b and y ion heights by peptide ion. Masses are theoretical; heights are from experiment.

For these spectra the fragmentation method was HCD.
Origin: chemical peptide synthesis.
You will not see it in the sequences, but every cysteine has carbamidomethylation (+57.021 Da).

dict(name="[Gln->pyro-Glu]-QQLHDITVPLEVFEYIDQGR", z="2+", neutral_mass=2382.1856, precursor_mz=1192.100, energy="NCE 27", peaks=[(175.119, 4.00, "y1"), (360.199, 14.00, "y3"), (490.241, 12.00, "b4"), (605.268, 23.00, "b5"), (718.352, 28.00, "b6"), (751.373, 5.00, "y6"), (752.396, 5.00, "b13²⁺"), (819.400, 16.00, "b7"), (880.416, 4.00, "y7"), (918.468, 28.00, "b8"), (1016.013, 8.00, "y17²⁺"), (1027.484, 11.00, "y8"), (1126.553, 6.00, "y9"), (1128.605, 15.00, "b10"), (1465.732, 100.00, "y12"), (1564.801, 12.00, "y13"), (1665.848, 23.00, "y14")])

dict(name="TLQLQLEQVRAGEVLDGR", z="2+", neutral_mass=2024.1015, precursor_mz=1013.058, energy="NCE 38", peaks=[(175.119, 9.00, "y1"), (215.139, 9.00, "b2"), (232.140, 100.00, "y2"), (343.198, 18.99, "b3"), (347.167, 4.00, "y3"), (456.282, 6.00, "b4"), (460.251, 3.00, "y4"), (559.320, 8.00, "y5"), (584.340, 3.00, "b5"), (600.328, 7.00, "y11²⁺"), (664.849, 1.00, "y12²⁺"), (697.424, 2.00, "b6"), (721.392, 1.00, "y13²⁺"), (745.384, 4.00, "y7"), (785.421, 1.00, "y14²⁺"), (816.421, 8.00, "y8"), (826.467, 1.00, "b7"), (841.963, 2.00, "y15²⁺"), (897.491, 1.00, "b16²⁺"), (905.992, 2.00, "y16²⁺"), (954.525, 1.00, "b8"), (962.534, 1.00, "y17²⁺"), (1209.695, 2.00, "b10"), (1466.796, 3.00, "b13"), (1793.976, 9.00, "b16")])

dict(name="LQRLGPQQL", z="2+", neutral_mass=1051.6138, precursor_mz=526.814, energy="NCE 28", peaks=[(132.102, 8.00, "y1"), (242.150, 58.98, "b2"), (260.160, 32.01, "y2"), (333.208, 7.00, "b6²⁺"), (397.238, 47.00, "b7²⁺"), (398.251, 38.99, "b3"), (461.267, 77.98, "b8²⁺"), (470.272, 6.00, "y8²⁺"), (485.272, 20.00, "y4"), (511.335, 31.01, "b4"), (542.293, 11.00, "y5"), (568.357, 50.98, "b5"), (655.377, 10.00, "y6"), (665.409, 8.00, "b6"), (793.468, 100.00, "b7"), (811.478, 35.01, "y7"), (921.526, 13.00, "b8"), (939.537, 10.00, "y8")])

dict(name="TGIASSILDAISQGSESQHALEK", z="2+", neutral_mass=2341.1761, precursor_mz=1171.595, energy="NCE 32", peaks=[(272.160, 38.99, "b3"), (343.198, 18.99, "b4"), (389.239, 20.00, "y3"), (430.230, 13.00, "b5"), (460.277, 18.99, "y4"), (517.262, 18.99, "b6"), (597.336, 27.00, "y5"), (630.346, 13.00, "b7"), (812.426, 16.00, "y7"), (858.457, 18.01, "b9"), (929.494, 17.00, "b10"), (941.469, 13.00, "y8"), (1028.501, 11.00, "y9"), (1036.019, 11.00, "y20²⁺"), (1085.522, 47.00, "y10"), (1213.581, 14.00, "y11"), (1300.613, 100.00, "y12"), (1413.697, 37.99, "y13"), (1484.734, 34.01, "y14"), (1599.761, 48.00, "y15"), (1712.845, 38.99, "y16")])

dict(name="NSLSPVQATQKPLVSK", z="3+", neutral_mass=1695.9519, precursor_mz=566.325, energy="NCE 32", peaks=[(147.113, 6.00, "y1"), (202.082, 33.01, "b2"), (234.145, 25.00, "y2"), (315.166, 22.00, "b3"), (333.213, 8.00, "y3"), (402.198, 6.00, "b4"), (446.297, 1.00, "y4"), (450.779, 1.00, "y8²⁺"), (486.298, 3.00, "y9²⁺"), (543.350, 25.00, "y5"), (550.327, 18.01, "y10²⁺"), (599.861, 13.00, "y11²⁺"), (648.388, 100.00, "y12²⁺"), (671.445, 8.00, "y6"), (691.904, 81.01, "y13²⁺"), (748.446, 20.00, "y14²⁺"), (791.962, 4.00, "y15²⁺"), (799.504, 5.00, "y7"), (900.551, 18.01, "y8"), (971.588, 24.00, "y9"), (1099.647, 16.00, "y10"), (1198.715, 5.00, "y11"), (1295.768, 2.00, "y12")])

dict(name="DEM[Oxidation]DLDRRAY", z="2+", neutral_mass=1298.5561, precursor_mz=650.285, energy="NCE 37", peaks=[(182.081, 19.11, "y1"), (245.077, 61.74, "b2"), (253.118, 7.35, "y2"), (340.677, 5.88, "y5²⁺"), (392.112, 4.41, "b3"), (397.219, 100.00, "y6²⁺"), (409.219, 16.17, "y3"), (454.733, 17.64, "y7²⁺"), (507.139, 5.88, "b4"), (524.230, 4.41, "b8²⁺"), (528.251, 17.64, "y8²⁺"), (559.748, 4.41, "b9²⁺"), (565.320, 29.40, "y4"), (592.772, 7.35, "y9²⁺")])

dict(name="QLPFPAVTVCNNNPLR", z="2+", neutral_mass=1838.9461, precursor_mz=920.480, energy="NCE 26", peaks=[(175.119, 2.00, "y1"), (242.150, 15.00, "b2"), (339.203, 5.00, "b3"), (385.256, 5.00, "y3"), (486.271, 6.00, "b4"), (499.299, 2.00, "y4"), (593.803, 1.00, "y10²⁺"), (613.342, 4.00, "y5"), (654.361, 2.00, "b6"), (677.848, 79.98, "y12²⁺"), (727.385, 3.00, "y6"), (751.383, 6.00, "y13²⁺"), (753.429, 3.00, "b7"), (799.909, 100.00, "y14²⁺"), (887.415, 17.00, "y7"), (986.484, 10.00, "y8"), (1087.531, 37.99, "y9"), (1186.600, 13.00, "y10"), (1257.637, 5.00, "y11"), (1354.690, 45.00, "y12"), (1501.758, 3.00, "y13"), (1598.811, 17.00, "y14")])

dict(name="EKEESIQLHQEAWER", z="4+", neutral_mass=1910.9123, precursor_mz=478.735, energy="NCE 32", peaks=[(175.119, 46.14, "y1"), (245.624, 1.54, "y3²⁺"), (258.145, 7.69, "b2"), (304.162, 36.91, "y2"), (387.187, 6.15, "b3"), (478.223, 100.00, "y7²⁺"), (490.241, 81.54, "y3"), (516.230, 3.08, "b4"), (534.765, 33.84, "y8²⁺"), (547.777, 3.08, "b9²⁺"), (561.278, 39.99, "y4"), (598.794, 29.22, "y9²⁺"), (603.262, 24.61, "b5"), (611.807, 3.08, "b10²⁺"), (655.336, 12.30, "y10²⁺"), (676.328, 3.08, "b11²⁺"), (690.321, 52.29, "y5"), (698.852, 3.08, "y11²⁺"), (716.346, 3.08, "b6"), (818.379, 86.13, "y6"), (955.438, 32.30, "y7"), (1068.522, 4.61, "y8"), (1094.548, 1.54, "b9")])